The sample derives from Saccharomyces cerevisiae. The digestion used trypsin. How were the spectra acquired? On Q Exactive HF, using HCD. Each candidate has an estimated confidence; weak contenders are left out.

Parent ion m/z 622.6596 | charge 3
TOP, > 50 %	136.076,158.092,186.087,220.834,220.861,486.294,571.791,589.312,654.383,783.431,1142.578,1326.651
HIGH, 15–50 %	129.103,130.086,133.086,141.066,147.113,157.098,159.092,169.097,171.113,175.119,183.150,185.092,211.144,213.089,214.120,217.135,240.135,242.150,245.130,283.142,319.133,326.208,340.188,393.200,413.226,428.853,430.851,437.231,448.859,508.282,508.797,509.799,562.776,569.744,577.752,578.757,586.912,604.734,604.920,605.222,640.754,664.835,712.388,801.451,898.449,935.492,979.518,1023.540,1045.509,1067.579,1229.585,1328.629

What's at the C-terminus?
Arginine, i.e. R.

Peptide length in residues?
Peptide length = 17 residues.

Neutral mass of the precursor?
M = (m/z − 1.00728) × 3 = 1864.957 Da.

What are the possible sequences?
NAIGAIPSPFDAWLTHR (secure)

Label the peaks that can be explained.
158.092 is a2, 159.092 is W immonium, 175.119 is y1, 186.087 is b2, 242.150 is internal AIG, 413.226 is y3, 562.776 is y9-H2O++, 571.791 is y9++, 712.388 is y5, 783.431 is y6, 898.449 is y7, 1045.509 is y8, 1142.578 is y9, 1229.585 is y10, 1326.651 is y11